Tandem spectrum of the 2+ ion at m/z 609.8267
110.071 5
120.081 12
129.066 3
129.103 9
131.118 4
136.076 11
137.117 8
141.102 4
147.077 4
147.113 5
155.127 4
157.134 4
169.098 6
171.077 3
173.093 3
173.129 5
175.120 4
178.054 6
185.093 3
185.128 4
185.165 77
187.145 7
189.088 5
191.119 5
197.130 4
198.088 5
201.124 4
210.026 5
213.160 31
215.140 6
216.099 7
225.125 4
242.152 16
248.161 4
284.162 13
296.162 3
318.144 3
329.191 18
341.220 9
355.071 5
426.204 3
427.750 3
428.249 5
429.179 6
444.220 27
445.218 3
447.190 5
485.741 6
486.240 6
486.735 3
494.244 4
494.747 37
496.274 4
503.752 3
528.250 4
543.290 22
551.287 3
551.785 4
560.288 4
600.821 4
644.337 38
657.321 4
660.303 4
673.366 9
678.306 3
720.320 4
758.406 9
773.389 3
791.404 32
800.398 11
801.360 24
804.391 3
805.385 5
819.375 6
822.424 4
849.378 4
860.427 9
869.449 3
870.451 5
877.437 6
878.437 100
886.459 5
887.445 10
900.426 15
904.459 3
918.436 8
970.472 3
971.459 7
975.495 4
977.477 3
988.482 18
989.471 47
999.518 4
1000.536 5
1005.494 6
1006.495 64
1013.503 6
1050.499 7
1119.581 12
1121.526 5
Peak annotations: 878.437 -> y8, 185.165 -> a2, 1006.495 -> y9, 989.471 -> y9-NH3, 644.337 -> y6, 494.747 -> y9-H2O++, 791.404 -> y7, 213.160 -> b2, 444.220 -> y4, 543.290 -> y5, 329.191 -> y3, 988.482 -> y9-H2O, 242.152 -> int LQ, 120.081 -> Imm-F, 1119.581 -> y10, 860.427 -> y8-H2O, 341.220 -> b3, 758.406 -> b7-NH3, 137.117 -> y1-H2O, 216.099 -> int QS, 173.129 -> int TV-CO, 198.088 -> int QS-H2O, 428.249 -> b4, 600.821 -> precursor-H2O++, 560.288 -> y10++, 201.124 -> int TV, 155.127 -> y1, 551.785 -> y10-NH3++, 773.389 -> y7-H2O, 503.752 -> y9++, 551.287 -> y10-H2O++, 426.204 -> y4-H2O
Peptide: VLQSFTVDSSK[Label:13C(6)15N(2)]
Assignment confidence: high, 99%
PTMs: a heavy SILAC label on K11 | Molecular formula: C47[13C]6H87N11[15N]2O19 | Monoisotopic mass: 1217.6383 Da | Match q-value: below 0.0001 | Protein: Filamin-B (FLNB, O75369) | Location: 1439-1449 | Taxon: Homo sapiens

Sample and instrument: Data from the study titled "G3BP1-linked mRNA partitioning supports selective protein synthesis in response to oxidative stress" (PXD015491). Material from Homo sapiens was analysed. Sample conditions: strain: PC-3; material: cells; extract: streptavidin pull-down of APEX-biotinylated proteins; silac mix: light empty-vector APEX control and heavy APEX-G3BP1. The sample was digested using trypsin. Instrument: Orbitrap Fusion Lumos, HCD.